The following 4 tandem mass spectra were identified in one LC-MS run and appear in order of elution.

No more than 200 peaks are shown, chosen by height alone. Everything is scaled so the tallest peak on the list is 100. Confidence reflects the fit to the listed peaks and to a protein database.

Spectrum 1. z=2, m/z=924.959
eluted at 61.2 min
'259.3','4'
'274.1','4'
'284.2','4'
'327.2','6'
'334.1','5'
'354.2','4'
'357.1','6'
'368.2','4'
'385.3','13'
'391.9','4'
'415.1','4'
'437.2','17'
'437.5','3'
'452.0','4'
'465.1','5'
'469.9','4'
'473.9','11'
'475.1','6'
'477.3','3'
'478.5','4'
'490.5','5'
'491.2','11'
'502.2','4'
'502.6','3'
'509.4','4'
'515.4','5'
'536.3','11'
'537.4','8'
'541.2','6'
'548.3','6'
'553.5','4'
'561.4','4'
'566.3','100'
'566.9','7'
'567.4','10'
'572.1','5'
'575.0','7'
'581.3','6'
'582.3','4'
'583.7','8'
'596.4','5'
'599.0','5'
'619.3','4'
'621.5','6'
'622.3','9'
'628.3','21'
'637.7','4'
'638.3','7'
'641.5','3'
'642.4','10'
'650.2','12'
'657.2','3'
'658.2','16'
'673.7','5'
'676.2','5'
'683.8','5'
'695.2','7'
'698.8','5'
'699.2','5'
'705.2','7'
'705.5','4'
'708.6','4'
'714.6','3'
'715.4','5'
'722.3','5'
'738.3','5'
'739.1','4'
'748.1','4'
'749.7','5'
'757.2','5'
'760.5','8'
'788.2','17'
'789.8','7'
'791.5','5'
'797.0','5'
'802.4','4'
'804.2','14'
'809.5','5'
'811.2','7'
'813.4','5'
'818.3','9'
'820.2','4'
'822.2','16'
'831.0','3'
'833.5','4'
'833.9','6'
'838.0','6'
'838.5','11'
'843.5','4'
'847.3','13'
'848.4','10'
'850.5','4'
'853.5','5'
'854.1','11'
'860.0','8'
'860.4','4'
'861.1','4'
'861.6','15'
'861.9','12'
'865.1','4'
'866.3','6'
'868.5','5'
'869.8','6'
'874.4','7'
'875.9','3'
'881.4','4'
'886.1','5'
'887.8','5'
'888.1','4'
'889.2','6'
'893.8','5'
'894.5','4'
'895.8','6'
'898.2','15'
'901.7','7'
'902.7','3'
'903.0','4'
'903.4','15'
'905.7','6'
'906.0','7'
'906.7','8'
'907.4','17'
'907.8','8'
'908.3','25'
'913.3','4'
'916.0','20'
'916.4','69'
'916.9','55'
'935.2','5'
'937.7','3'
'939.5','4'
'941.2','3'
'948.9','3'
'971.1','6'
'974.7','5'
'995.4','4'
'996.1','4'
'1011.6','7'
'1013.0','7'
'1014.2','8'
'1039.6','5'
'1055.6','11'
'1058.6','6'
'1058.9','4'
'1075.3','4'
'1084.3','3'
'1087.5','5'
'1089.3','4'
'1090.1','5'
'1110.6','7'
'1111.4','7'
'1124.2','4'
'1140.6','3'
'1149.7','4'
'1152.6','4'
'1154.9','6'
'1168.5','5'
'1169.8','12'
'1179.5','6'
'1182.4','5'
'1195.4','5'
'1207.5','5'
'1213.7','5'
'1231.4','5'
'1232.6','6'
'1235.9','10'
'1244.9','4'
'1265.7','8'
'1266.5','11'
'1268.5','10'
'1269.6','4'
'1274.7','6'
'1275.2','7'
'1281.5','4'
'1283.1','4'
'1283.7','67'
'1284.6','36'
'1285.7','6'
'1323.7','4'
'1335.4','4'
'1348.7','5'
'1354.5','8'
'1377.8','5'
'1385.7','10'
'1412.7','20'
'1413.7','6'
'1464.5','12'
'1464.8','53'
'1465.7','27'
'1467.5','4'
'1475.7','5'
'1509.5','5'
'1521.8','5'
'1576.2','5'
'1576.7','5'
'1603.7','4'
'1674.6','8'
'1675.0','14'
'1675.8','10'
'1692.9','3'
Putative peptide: NNRPVSANTTLDEYVR
ID confidence: firm, 99%
Fragment annotation: 274.1 = y2 | 368.2 = b3-NH3 | 385.3 = b3 | 437.2 = y3 | 566.3 = y4 | 581.3 = b5 | 642.4 = b12²⁺ | 650.2 = b6-H2O | 722.3 = b7-NH3 | 853.5 = b8 | 916.4 = p-H2O²⁺ | 916.9 = p-NH3²⁺ | 1055.6 = b10 | 1110.6 = y9 | 1265.7 = b12-H2O | 1266.5 = b12-NH3 | 1268.5 = y11 | 1269.6 = y11 13C | 1283.7 = b12 | 1284.6 = b12 13C | 1412.7 = b13 | 1413.7 = b13 13C | 1464.8 = y13 | 1465.7 = y13 13C | 1675.0 = b15

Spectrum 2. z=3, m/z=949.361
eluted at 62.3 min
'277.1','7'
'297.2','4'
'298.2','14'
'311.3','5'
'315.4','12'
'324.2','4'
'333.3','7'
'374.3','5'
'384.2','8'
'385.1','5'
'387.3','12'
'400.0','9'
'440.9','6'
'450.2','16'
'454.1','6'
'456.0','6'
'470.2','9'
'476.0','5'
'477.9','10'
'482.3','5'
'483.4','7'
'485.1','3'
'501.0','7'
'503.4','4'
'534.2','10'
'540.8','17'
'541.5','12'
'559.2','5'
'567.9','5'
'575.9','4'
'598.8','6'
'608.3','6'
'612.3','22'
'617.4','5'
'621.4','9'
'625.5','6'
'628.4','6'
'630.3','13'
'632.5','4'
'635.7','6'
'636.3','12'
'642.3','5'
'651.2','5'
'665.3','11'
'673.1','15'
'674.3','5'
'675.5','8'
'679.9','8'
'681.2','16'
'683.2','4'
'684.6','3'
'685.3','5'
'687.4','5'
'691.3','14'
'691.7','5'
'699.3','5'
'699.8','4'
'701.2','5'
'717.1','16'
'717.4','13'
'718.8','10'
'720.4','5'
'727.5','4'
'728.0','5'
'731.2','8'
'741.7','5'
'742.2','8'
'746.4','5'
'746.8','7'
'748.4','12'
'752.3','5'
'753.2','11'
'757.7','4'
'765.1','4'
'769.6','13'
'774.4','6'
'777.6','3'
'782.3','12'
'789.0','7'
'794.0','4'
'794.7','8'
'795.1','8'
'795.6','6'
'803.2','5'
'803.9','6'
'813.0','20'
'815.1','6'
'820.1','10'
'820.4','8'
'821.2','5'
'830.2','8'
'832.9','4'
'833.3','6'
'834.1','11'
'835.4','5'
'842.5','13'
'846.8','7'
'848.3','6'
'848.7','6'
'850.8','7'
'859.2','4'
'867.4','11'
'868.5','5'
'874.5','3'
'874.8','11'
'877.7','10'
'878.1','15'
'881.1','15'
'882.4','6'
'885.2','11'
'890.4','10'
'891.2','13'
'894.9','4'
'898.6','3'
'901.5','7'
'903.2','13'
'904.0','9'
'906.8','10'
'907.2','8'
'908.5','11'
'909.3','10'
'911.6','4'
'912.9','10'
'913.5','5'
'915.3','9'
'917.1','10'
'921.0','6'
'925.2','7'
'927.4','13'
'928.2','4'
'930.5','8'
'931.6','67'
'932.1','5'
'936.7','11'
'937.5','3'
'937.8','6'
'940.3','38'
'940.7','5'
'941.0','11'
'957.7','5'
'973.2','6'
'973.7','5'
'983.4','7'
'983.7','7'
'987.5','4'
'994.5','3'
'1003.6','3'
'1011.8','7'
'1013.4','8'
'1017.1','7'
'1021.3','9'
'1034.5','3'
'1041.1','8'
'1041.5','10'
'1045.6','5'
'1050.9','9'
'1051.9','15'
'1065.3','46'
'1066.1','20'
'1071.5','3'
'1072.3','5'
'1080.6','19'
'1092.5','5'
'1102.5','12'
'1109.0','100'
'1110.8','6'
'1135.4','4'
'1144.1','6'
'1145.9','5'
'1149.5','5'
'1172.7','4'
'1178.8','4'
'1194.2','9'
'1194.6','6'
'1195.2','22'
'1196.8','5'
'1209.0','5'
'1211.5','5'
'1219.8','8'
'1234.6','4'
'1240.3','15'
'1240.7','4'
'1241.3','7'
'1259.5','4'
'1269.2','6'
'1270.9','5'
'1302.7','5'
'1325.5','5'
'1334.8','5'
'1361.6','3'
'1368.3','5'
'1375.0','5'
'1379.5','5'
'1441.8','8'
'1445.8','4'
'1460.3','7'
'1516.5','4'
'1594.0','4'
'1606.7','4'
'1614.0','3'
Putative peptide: [-17.0265]-QGEC[+57.0215]TASPDYM[+15.9949]HTEC[+57.0215]PTSC[+57.0215]GLC[+57.0215]SAK
ID confidence: good, 90%
Fragment annotation: 298.2 = b3 | 540.8 = y10²⁺ | 559.2 = b5 | 612.3 = b6-H2O | 630.3 = b6 | 717.4 = b7 | 878.1 = y15²⁺ | 882.4 = y8 | 1065.3 = y18²⁺ | 1080.6 = y10 | 1092.5 = b10 | 1109.0 = y19²⁺ | 1195.2 = y21²⁺ | 1240.7 = y11 | 1606.7 = b14

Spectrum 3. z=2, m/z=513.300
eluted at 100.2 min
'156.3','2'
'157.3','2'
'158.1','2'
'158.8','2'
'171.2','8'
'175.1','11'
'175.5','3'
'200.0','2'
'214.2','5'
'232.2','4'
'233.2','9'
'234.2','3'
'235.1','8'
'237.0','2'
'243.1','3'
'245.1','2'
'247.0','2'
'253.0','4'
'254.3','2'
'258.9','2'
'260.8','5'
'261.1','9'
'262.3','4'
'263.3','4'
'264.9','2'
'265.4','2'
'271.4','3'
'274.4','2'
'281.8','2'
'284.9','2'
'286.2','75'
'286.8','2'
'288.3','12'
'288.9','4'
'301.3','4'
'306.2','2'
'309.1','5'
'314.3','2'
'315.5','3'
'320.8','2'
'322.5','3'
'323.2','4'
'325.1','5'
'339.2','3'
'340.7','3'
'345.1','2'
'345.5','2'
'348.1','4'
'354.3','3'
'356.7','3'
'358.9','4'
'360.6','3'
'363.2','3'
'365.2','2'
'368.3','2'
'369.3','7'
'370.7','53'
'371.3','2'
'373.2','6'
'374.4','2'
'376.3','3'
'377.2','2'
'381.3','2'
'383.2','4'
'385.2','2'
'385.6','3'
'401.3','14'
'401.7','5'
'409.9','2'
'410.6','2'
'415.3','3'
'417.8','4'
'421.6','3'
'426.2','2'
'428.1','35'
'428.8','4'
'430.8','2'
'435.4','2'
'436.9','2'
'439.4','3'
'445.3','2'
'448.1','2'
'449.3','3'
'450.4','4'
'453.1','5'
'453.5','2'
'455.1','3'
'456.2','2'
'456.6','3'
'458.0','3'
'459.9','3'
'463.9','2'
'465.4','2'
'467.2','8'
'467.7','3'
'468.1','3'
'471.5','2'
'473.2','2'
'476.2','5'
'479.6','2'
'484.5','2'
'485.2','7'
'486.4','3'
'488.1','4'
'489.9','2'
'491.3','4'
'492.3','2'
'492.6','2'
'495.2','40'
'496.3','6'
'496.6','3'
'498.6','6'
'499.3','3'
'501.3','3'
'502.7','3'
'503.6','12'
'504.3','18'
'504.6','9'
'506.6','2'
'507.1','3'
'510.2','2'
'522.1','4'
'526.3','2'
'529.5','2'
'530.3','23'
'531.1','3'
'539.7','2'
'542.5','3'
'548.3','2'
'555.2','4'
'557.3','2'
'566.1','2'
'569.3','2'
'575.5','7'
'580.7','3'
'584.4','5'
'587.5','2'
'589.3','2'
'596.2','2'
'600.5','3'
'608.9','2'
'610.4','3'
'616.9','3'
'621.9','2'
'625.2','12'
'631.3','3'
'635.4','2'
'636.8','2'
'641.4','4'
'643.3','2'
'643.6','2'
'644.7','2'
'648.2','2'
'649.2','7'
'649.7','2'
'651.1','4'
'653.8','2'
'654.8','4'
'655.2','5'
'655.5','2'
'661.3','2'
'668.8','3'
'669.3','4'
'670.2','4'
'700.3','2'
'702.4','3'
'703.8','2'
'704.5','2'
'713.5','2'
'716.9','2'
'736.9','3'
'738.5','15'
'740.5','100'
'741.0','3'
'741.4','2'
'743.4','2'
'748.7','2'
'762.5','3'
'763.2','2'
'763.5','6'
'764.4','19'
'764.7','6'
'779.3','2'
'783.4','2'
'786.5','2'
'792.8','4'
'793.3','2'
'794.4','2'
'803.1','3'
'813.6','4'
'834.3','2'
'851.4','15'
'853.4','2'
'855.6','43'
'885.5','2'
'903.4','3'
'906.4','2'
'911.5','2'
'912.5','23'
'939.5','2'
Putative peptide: LGDPLELLR
ID confidence: firm, 99%
Fragment annotation: 171.2 = b2 | 175.1 = y1 | 286.2 = b3 | 288.3 = y2 | 370.7 = y6²⁺ | 401.3 = y3 | 428.1 = y7²⁺ | 504.3 = p-H2O²⁺ | 530.3 = y4 | 531.1 = y4 13C | 625.2 = b6 | 738.5 = b7 | 740.5 = y6 | 851.4 = b8 | 855.6 = y7 | 912.5 = y8

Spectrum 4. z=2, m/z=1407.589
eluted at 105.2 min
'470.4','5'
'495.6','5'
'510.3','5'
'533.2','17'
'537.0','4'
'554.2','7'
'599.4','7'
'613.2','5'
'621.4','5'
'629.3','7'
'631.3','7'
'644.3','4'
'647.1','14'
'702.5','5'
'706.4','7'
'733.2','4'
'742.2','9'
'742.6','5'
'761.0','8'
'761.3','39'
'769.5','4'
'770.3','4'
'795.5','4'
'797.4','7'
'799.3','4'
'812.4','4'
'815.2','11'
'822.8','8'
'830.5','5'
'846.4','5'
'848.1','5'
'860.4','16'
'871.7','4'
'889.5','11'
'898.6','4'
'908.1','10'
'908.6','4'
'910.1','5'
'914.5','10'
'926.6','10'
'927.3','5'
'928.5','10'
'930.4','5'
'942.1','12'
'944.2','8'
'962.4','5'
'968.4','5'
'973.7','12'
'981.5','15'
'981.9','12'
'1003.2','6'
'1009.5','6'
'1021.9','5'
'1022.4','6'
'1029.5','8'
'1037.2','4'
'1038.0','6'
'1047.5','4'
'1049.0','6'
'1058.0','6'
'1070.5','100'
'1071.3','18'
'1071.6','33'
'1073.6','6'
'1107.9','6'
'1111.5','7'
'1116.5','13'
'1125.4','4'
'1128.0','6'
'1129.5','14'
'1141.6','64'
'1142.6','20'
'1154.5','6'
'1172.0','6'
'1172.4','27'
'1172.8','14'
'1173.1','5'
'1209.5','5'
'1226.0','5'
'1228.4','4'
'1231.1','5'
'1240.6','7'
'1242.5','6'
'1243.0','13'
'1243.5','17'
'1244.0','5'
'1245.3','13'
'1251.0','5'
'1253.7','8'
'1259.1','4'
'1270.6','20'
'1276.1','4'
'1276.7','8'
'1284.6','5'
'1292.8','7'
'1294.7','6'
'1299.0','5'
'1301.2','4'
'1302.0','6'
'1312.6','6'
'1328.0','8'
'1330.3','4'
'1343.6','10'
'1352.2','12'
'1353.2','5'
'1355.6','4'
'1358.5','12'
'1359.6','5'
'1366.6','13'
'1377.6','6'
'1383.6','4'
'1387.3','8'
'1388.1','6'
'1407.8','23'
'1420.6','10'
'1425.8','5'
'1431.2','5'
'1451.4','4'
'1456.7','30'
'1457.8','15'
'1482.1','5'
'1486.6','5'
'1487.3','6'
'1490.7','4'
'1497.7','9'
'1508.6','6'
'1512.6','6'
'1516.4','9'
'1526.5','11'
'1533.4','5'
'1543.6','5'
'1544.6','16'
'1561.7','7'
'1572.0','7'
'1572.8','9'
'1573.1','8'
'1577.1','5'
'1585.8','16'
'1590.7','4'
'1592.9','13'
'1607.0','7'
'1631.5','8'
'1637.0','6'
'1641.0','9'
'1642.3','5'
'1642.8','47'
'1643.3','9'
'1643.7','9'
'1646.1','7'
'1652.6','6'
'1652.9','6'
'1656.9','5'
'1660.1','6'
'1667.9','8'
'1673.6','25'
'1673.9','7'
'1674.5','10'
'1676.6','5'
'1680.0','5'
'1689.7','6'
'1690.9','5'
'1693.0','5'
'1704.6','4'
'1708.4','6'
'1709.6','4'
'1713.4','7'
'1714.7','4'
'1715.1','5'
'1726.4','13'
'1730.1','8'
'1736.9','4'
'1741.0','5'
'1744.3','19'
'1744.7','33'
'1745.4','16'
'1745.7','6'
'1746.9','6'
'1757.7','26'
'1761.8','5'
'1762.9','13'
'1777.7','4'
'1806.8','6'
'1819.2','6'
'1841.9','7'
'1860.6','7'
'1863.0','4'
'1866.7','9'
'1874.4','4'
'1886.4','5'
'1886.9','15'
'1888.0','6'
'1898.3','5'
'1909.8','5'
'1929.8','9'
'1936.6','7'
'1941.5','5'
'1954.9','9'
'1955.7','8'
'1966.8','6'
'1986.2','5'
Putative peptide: IPDDWDADEDGEWEAPLVNNPEC[+57.0215]K
ID confidence: firm, 99%
Fragment annotation: 533.2 = y4 | 742.2 = b6 | 761.3 = y6 | 860.4 = y7 | 928.5 = b8 | 1029.5 = a9 | 1070.5 = y9 | 1141.6 = y10 | 1142.6 = y10 13C | 1154.5 = b10-H2O | 1172.4 = b10 | 1245.3 = y21²⁺ | 1253.7 = y11-NH3 | 1270.6 = y11 | 1358.5 = b12 | 1359.6 = b12 13C | 1456.7 = y12 | 1457.8 = y12 13C | 1526.5 = b13-H2O | 1544.6 = b13 | 1585.8 = y13 | 1642.8 = y14 | 1673.6 = b14 | 1744.7 = b15 | 1757.7 = y15 | 1886.9 = y16 | 1888.0 = y16 13C | 1954.9 = b17 | 1955.7 = b17 13C

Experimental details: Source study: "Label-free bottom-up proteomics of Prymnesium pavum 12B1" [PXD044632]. The sample derives from Prymnesium parvum. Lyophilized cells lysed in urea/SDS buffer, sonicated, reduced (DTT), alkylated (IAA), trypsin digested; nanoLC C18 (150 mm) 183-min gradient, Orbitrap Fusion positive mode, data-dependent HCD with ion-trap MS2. The sample: strain: 12B1; material: lyophilized cell pellet; extract: tryptic peptides (urea/SDS lysate). The proteins had been digested by trypsin. Note that the data were acquired on Orbitrap Fusion with CID fragmentation. Low-resolution MS/MS; allow 0.5 m/z on fragment masses.